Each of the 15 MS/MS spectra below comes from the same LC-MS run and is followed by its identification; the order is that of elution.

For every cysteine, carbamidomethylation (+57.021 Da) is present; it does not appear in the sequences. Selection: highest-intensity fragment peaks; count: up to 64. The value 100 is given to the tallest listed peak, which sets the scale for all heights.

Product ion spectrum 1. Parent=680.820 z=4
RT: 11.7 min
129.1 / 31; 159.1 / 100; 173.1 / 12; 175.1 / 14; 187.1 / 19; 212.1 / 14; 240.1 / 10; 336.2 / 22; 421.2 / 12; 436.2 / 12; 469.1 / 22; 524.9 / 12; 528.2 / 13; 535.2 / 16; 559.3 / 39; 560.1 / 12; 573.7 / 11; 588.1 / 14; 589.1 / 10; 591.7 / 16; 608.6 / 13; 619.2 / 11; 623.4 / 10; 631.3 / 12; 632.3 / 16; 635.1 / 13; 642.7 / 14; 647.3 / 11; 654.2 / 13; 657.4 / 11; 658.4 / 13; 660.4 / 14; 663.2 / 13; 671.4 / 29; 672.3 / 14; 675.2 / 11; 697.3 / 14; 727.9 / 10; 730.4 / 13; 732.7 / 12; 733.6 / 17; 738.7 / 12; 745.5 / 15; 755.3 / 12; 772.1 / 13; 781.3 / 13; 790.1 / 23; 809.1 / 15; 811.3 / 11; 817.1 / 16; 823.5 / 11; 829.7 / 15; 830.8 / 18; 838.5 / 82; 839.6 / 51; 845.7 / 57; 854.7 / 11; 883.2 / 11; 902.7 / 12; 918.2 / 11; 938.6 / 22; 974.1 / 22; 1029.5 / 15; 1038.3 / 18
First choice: SVSDEKQAAEPNAESENRNDLTTSK
Conf.: 99%
Close rivals: none
Molecular formula: C108H178N34O48
Species: Drosophila melanogaster
Peak labels: y1-18 = 129.1, a2 = 159.1, b2 = 187.1, y4 = 436.2, y9^2 = 524.9, y15^3 = 559.3, y6-17 = 647.3, y12^2 = 697.3, y14^2 = 790.1, y15^2 = 838.5, y23^3 = 845.7, y17^2 = 938.6, y18^2 = 974.1, y19^2 = 1038.3

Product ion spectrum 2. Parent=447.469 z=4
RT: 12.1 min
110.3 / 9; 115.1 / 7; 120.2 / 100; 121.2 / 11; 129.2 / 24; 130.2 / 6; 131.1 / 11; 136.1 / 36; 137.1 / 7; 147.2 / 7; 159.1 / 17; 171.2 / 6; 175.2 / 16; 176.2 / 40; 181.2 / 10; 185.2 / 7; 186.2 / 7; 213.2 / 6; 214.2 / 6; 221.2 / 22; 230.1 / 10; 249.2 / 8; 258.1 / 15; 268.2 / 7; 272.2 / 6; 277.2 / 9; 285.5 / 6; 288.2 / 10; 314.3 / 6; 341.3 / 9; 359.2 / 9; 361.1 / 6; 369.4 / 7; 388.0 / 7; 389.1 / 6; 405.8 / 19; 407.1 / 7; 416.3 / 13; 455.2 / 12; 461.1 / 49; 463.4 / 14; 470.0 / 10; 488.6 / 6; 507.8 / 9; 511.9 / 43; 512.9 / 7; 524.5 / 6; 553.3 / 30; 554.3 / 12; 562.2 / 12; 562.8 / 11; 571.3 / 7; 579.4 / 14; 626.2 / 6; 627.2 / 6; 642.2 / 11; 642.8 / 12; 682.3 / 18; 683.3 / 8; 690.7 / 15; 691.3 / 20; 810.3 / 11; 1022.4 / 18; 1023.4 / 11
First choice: FTGTPCTPDKEHQLR
Conf.: 99%
Close rivals: none
Molecular formula: C76H119N23O25S
Species: Drosophila melanogaster
Peak labels: imm F = 120.2, y1 = 175.2, a2 = 221.2, b2 = 249.2, y4^2 = 277.2, y2 = 288.2, y6^2 = 405.8, y3 = 416.3, y11^3 = 461.1, y7^2 = 463.4, y8^2 = 511.9, y4 = 553.3, y4+i = 554.3, y9^2 = 562.2, y10^2 = 642.2, y5 = 682.3, y5+i = 683.3, y11^2 = 691.3, y6 = 810.3, y8 = 1022.4, y8+i = 1023.4

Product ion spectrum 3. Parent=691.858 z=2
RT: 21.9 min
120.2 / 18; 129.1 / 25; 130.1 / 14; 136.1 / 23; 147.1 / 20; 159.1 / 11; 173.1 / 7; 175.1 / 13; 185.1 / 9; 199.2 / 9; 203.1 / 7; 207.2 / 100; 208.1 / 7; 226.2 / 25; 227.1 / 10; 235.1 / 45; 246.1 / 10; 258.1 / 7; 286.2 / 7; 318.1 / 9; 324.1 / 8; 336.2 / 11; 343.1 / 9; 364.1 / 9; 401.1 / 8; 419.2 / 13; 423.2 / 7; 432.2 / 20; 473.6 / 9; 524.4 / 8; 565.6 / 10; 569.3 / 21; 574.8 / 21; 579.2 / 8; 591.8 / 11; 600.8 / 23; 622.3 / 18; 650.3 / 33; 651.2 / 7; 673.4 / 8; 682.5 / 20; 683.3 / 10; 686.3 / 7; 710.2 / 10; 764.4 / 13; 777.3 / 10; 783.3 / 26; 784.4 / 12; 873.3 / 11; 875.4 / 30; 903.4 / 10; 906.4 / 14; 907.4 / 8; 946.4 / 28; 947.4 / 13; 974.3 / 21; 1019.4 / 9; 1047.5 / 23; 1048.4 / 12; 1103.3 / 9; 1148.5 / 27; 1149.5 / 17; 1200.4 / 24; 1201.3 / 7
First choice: YAELESESLTLK
Conf.: 90%
Close rivals: none
Molecular formula: C61H99N13O23
Species: Drosophila melanogaster
Peak labels: y1-18 = 129.1, y1 = 147.1, a2 = 207.2, b2 = 235.1, a3 = 336.2, y3-18 = 343.1, b3 = 364.1, y10^2 = 574.8, y6-17 = 673.4, y7 = 777.3, y8 = 906.4, y8+i = 907.4, y9 = 1019.4, y10 = 1148.5, y10+i = 1149.5

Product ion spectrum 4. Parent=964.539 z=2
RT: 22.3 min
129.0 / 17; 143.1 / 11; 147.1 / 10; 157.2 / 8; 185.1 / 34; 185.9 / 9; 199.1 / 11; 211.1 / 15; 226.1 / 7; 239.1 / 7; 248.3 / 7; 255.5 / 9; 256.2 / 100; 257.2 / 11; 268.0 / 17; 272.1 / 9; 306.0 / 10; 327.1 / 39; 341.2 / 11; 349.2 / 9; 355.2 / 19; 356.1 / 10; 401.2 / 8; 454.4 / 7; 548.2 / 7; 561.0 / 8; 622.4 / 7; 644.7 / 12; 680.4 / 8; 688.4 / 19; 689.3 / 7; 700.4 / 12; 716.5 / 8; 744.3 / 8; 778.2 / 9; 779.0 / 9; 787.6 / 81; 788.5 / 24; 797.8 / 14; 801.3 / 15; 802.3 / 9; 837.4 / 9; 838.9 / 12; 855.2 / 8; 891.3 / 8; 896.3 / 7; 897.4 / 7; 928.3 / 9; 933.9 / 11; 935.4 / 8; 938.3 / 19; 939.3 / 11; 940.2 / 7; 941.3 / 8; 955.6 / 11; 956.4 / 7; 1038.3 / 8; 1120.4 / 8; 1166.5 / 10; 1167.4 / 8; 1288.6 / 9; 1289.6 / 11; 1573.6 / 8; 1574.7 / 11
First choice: LAAVPTSPATQTTQLVTTK
Conf.: 99%
Close rivals: none
Molecular formula: C84H146N22O29
Peak labels: y1-18 = 129.0, y1 = 147.1, a2 = 157.2, b2 = 185.1, b3-17 = 239.1, y2 = 248.3, b3 = 256.2, a4 = 327.1, y3 = 349.2, b4 = 355.2, y10^2 = 561.0, b7-18 = 622.4, y12^2 = 644.7, y13^2 = 688.4, y15^2 = 787.6, prec-18^2 = 955.6, y10 or b12-18 = 1120.4, y12 = 1288.6, y15 = 1573.6

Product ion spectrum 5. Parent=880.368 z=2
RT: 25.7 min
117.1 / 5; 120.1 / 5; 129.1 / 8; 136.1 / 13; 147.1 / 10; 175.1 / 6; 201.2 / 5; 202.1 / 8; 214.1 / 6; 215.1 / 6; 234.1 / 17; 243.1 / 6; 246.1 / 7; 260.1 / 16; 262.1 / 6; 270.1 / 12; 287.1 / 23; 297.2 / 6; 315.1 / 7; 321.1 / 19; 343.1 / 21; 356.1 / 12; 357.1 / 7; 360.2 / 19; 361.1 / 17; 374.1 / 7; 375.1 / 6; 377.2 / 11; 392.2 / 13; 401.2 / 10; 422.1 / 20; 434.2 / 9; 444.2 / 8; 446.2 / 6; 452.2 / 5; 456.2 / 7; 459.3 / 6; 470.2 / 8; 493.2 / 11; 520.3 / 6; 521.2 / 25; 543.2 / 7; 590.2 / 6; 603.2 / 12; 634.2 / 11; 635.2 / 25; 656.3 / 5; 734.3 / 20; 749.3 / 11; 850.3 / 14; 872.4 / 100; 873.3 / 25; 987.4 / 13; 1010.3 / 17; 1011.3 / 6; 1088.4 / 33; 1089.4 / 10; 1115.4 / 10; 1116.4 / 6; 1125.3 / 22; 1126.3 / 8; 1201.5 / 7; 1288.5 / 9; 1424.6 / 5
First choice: [+42.0106]-MISNFDCTDNQASSK
Conf.: 99%
Close rivals: none
Molecular formula: C70H110N20O29S2
Peak labels: imm F = 120.1, y1-18 = 129.1, y1 = 147.1, y2 = 234.1, b2 = 287.1, y3 = 321.1, b3-18 = 356.1, y4 = 392.2, b4-18 = 470.2, y5 = 520.3, y6 = 634.2, b5 = 635.2, y7 = 749.3, y8 = 850.3, y9 = 1010.3, y10 = 1125.3

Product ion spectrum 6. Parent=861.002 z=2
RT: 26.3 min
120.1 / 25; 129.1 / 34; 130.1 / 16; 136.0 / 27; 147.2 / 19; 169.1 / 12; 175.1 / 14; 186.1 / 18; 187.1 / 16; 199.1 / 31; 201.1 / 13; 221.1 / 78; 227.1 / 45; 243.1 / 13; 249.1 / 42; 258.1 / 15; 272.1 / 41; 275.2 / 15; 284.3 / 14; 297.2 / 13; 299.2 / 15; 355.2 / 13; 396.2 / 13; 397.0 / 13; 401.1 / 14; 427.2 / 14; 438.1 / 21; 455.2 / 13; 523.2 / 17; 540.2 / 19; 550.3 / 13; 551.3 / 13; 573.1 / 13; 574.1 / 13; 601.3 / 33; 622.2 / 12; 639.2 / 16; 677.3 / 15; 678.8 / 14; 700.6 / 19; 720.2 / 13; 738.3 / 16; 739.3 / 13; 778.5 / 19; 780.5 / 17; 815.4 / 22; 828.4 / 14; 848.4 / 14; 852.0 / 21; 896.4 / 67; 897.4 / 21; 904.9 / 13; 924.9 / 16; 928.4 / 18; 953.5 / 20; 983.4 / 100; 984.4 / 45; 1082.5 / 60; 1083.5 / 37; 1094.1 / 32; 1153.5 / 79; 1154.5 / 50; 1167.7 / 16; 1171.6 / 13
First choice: LLGQGVAVSPVVTVEPR
Conf.: 99%
Close rivals: none
Molecular formula: C77H133N21O23
Species: Drosophila melanogaster
Peak labels: y1 = 175.1, a2 = 199.1, b2 = 227.1, y2 = 272.1, y3 = 401.1, a6 = 540.2, b6-18 = 550.3, y5 = 601.3, b7-17 = 622.2, b7 = 639.2, b8 = 738.3, prec-18^2 = 852.0, y8 = 896.4, y8+i = 897.4, y9 = 983.4, y9+i = 984.4, y10 = 1082.5, y10+i = 1083.5, y11 = 1153.5, y11+i = 1154.5

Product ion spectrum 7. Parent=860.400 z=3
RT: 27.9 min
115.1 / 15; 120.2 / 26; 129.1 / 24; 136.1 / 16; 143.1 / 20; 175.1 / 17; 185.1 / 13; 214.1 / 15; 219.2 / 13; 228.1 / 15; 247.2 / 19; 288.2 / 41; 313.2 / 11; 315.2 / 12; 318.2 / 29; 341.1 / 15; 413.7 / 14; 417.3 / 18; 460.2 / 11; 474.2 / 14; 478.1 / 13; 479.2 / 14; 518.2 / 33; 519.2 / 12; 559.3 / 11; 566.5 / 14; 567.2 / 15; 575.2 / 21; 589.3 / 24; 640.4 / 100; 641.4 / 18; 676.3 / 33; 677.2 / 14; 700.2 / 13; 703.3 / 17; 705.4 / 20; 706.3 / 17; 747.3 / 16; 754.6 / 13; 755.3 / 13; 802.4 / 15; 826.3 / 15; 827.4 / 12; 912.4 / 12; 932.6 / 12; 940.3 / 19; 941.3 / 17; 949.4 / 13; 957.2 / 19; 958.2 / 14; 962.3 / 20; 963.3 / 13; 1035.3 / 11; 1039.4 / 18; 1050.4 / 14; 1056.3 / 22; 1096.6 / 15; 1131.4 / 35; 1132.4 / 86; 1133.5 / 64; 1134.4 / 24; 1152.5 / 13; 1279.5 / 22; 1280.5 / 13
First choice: WAPNENNMVIMPGYCVQGTVGNK
Conf.: 99%
Close rivals: none
Molecular formula: C111H171N31O34S3
Species: Drosophila melanogaster
Peak labels: y1-18 = 129.1, imm Y = 136.1, y6^2 = 288.2, y3 = 318.2, y4 = 417.3, y5 = 518.2, y5+i = 519.2, y6 = 575.2, y12^2 = 640.4, y7 = 703.3, y8 = 802.4, b7 = 826.3, b8-17 = 940.3, b8 = 957.2, b8+i = 958.2, y9 = 962.3, y9+i = 963.3, b9-17 = 1039.4, b9 = 1056.3, b20^2 = 1131.4, b10-17 or y21-18^2 = 1152.5, y12 = 1279.5, y12+i = 1280.5

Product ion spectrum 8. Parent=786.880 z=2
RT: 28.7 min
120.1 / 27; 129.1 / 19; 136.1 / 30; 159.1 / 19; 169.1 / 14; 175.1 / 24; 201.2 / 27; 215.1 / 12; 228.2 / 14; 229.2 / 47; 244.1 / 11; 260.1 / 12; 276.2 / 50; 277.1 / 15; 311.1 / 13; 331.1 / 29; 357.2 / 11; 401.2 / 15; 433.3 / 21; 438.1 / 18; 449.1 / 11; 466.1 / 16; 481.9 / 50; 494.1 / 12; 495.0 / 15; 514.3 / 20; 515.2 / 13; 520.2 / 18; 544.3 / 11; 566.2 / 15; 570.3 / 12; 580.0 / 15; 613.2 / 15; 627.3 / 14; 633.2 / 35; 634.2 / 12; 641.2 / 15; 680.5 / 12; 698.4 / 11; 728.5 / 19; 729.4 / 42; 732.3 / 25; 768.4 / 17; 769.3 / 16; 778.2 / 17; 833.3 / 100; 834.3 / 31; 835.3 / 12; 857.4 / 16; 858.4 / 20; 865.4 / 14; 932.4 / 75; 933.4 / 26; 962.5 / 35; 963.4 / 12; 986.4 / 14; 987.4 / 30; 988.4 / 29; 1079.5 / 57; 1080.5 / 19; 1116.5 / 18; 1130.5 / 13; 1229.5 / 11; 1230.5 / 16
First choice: ASGDYFVTVIEDTR
Conf.: 99%
Close rivals: none
Molecular formula: C69H105N17O25
Peak labels: imm F = 120.1, imm Y = 136.1, b2 = 159.1, y1 = 175.1, y2 = 276.2, b4 = 331.1, a5 = 466.1, b5 = 494.1, y4 = 520.2, a6 = 613.2, y5 = 633.2, y5+i = 634.2, b6 = 641.2, y6 = 732.3, y7 = 833.3, y7+i = 834.3, y8 = 932.4, y8+i = 933.4, y9 = 1079.5, y9+i = 1080.5

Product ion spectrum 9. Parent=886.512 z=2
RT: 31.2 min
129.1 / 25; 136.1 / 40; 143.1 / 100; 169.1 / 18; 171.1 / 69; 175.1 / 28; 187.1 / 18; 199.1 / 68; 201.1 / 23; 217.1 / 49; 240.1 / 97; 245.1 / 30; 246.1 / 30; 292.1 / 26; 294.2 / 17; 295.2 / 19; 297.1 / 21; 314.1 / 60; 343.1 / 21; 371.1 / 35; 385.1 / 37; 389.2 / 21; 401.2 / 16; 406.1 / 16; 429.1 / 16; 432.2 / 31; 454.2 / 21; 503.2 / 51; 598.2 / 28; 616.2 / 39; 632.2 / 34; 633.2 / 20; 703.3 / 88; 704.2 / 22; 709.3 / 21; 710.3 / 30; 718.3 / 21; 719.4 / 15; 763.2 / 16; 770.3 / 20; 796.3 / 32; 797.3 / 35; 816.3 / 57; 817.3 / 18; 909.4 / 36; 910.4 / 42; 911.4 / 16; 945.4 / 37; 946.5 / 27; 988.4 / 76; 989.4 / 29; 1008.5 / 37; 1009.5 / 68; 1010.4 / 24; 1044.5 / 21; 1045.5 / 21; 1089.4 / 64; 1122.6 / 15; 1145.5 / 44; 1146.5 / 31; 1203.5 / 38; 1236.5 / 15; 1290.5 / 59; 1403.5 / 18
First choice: VVITDVTVNLETVTIR
Conf.: 90%
Close rivals: none
Molecular formula: C78H138N20O26
Species: Drosophila melanogaster
Peak labels: a2 = 171.1, y1 = 175.1, b2 = 199.1, b3-18 = 294.2, y3 = 389.2, b7-18 = 710.3, y6 = 718.3, y8 = 945.4, y8+i = 946.5, y9 = 1044.5, y10 = 1145.5, y10+i = 1146.5

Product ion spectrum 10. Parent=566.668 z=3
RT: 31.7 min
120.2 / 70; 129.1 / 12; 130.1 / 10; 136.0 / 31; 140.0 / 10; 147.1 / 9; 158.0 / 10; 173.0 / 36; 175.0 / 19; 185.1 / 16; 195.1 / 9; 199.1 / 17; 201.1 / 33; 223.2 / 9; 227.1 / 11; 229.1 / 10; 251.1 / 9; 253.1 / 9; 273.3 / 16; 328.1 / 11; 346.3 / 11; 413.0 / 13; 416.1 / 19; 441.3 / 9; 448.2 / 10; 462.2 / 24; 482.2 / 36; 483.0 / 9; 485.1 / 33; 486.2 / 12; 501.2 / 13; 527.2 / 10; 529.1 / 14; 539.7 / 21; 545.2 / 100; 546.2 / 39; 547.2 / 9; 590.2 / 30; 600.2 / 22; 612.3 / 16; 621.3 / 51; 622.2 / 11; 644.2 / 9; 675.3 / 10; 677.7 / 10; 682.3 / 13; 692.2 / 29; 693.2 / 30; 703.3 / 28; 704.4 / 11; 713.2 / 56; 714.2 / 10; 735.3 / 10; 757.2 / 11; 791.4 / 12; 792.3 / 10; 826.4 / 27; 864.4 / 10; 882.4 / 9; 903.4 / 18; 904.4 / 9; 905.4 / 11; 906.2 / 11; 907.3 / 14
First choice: NKQPTLLSIIQSLSR
Conf.: 90%
Close rivals: none
Molecular formula: C74H132N22O23
Species: Drosophila melanogaster
Peak labels: y1-17 = 158.0, y1 = 175.0, y4 = 462.2, y5 = 590.2, b6 = 682.3, y6 = 703.3, y6+i = 704.4, b8-18 = 864.4, b8 = 882.4, y8 = 903.4, y8+i = 904.4

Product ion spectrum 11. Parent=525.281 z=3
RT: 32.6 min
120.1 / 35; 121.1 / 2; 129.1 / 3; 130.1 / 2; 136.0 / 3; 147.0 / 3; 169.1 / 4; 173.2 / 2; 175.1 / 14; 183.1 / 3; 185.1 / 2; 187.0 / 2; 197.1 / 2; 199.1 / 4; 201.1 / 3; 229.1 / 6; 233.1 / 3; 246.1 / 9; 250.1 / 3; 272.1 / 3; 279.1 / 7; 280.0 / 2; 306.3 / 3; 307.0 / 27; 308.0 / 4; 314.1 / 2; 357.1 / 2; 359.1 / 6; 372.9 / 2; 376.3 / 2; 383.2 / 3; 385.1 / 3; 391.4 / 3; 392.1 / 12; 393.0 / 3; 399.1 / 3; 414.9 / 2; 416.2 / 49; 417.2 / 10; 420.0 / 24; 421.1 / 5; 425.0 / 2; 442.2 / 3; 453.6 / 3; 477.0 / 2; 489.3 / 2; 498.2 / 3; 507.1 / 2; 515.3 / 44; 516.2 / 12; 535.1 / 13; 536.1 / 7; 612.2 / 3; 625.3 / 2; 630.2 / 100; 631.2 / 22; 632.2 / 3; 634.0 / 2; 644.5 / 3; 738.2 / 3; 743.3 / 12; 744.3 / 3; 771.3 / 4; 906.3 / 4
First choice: VDPTLAAPAMALFEK
Conf.: 90%
Close rivals: none
Molecular formula: C72H116N16O21S
Species: Drosophila melanogaster
Peak labels: imm F = 120.1, y1 = 147.0, a2 = 187.0, b2-18 = 197.1, y9^2 = 489.3

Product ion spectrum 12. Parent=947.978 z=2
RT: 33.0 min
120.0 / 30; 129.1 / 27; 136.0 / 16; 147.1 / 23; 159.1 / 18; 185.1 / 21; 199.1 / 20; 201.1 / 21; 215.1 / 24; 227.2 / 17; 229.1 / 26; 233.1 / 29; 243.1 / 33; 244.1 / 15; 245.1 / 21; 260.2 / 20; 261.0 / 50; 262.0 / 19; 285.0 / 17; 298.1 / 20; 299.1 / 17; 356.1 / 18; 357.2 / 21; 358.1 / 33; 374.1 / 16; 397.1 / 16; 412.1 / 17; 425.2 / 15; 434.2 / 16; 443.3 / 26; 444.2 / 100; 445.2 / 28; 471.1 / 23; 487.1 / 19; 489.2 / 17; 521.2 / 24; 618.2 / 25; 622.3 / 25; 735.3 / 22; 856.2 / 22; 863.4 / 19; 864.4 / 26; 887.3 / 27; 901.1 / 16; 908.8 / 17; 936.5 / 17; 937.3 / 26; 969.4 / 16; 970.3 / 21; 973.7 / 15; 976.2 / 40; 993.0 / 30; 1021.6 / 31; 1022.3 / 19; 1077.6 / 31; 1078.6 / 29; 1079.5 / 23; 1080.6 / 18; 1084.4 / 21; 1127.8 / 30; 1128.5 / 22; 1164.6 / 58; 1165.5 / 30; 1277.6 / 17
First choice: EMLDEISTLQLTSTWK
Conf.: 99%
Close rivals: none
Molecular formula: C83H135N19O29S
Peak labels: y1-18 = 129.1, y1 = 147.1, imm W = 159.1, a2 = 233.1, b2-18 = 243.1, b2 = 261.0, b3-18 = 356.1, b3 = 374.1, y3 = 434.2, b4-18 = 471.1, b4 = 489.2, y4 = 521.2, b5 = 618.2, y5 = 622.3, y6 = 735.3, y7 = 863.4, y9 = 1077.6, y10 = 1164.6, y10+i = 1165.5, y11 = 1277.6

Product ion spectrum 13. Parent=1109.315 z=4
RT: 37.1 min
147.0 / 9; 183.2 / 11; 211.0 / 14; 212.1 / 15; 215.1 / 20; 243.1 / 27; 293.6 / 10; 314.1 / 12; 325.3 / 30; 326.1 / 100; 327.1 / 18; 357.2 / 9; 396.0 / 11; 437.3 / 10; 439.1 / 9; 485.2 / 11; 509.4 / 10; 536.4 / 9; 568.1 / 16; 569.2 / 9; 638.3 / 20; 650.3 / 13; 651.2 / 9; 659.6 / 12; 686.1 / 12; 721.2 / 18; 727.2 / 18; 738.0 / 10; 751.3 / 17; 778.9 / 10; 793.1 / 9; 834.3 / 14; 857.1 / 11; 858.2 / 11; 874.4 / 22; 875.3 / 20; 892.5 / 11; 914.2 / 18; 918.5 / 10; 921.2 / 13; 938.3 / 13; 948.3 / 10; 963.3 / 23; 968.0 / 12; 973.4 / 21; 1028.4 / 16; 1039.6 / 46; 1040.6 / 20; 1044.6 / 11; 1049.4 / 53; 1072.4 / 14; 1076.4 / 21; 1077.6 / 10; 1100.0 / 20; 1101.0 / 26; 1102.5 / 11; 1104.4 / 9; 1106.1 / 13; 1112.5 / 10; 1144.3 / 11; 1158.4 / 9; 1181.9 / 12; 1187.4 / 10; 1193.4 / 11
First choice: LEPLDPNIALELPTISNNYKPMPLNQTVMDVVFNQGGSHK
Conf.: 90%
Close rivals: none
Molecular formula: C197H313N51O61S2
Species: Drosophila melanogaster
Peak labels: y1 = 147.0, y5^2 or b2 = 243.1, y5 = 485.2, b5 = 568.1, y7 = 727.2, a7 = 751.3, y8 or b8-18 = 874.4, b8 = 892.5, b9 = 963.3, y9 = 973.4, y28^3 = 1039.6, y10 = 1072.4, b10 = 1076.4, b10+i = 1077.6, y20^2 = 1100.0, y11 = 1187.4

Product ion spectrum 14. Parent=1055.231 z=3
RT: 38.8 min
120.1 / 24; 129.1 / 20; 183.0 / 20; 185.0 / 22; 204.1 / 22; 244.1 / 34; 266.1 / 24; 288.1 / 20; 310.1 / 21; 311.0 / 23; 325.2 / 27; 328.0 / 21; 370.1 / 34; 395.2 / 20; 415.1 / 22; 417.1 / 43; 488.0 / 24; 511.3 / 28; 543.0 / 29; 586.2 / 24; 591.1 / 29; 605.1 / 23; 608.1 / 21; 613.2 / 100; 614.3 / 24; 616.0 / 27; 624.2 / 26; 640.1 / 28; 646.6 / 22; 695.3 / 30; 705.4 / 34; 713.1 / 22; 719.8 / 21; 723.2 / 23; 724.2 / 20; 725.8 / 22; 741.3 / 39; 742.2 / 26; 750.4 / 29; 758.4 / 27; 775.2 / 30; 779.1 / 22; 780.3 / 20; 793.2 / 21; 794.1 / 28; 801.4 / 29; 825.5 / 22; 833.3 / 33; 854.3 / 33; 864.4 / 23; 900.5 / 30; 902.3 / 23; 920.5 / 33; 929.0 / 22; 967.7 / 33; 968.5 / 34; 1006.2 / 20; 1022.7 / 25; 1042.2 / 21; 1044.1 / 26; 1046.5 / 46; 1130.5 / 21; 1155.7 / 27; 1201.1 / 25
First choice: VDIAQLAGTVANPIPSVNLPSWSPQVNFTK
Conf.: 90%
Close rivals: none
Molecular formula: C144H227N37O43
Species: Drosophila melanogaster
Peak labels: imm F = 120.1, y1-18 = 129.1, b3-18 = 310.1, b3 = 328.0, y3 = 395.2, y7^2 = 417.1, b6 = 640.1, y7 = 833.3, y8 = 920.5, b10 = 968.5, y18^2 = 1006.2

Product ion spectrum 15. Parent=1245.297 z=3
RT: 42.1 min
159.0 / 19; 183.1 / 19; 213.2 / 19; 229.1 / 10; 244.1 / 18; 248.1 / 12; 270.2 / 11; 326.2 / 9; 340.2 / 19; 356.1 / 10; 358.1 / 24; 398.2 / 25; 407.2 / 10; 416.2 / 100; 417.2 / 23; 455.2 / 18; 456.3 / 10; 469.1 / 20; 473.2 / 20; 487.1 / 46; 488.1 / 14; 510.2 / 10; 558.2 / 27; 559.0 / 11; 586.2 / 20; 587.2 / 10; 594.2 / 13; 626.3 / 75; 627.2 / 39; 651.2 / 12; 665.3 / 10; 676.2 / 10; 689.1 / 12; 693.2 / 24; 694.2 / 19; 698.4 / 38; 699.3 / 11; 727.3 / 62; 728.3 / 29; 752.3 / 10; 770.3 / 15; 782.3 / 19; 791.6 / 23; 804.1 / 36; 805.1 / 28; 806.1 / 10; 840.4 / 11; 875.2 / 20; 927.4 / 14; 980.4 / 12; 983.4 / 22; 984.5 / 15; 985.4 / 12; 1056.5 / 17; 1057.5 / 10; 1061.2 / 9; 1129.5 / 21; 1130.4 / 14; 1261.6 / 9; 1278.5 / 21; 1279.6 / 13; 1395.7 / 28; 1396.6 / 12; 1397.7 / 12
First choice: VLIEMPVNSPVVPMEEAMDAWPLEESITPLPATK
Conf.: 99%
Close rivals: none
Molecular formula: C168H269N37O52S3
Species: Drosophila melanogaster
Peak labels: imm W = 159.0, b2 = 213.2, y2 = 248.1, b3 = 326.2, y4-18 = 398.2, y4 = 416.2, y4+i = 417.2, b4 = 455.2, b5 = 586.2, y6 = 626.3, y6+i = 627.2, b6-18 = 665.3, y13^2 = 698.4, y7 = 727.3, y7+i = 728.3, b7 = 782.3, y14^2 = 791.6, y8 = 840.4, y9 = 927.4, b9 = 983.4, b9+i = 984.5, y10 = 1056.5, y10+i = 1057.5, b12-17 = 1261.6, y23^2 or b12 = 1278.5, y13 = 1395.7, y13+i = 1396.6

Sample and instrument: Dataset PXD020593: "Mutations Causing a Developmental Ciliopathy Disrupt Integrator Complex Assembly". The study's record names Drosophila melanogaster and Homo sapiens. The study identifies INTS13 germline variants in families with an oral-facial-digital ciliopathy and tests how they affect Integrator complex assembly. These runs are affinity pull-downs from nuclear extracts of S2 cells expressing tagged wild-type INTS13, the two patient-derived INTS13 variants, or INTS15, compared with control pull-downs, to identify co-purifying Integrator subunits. Proteolysis: trypsin. The mass spectrometer used for acquisition was Orbitrap Fusion. Fragment m/z values are accurate only to about 0.5.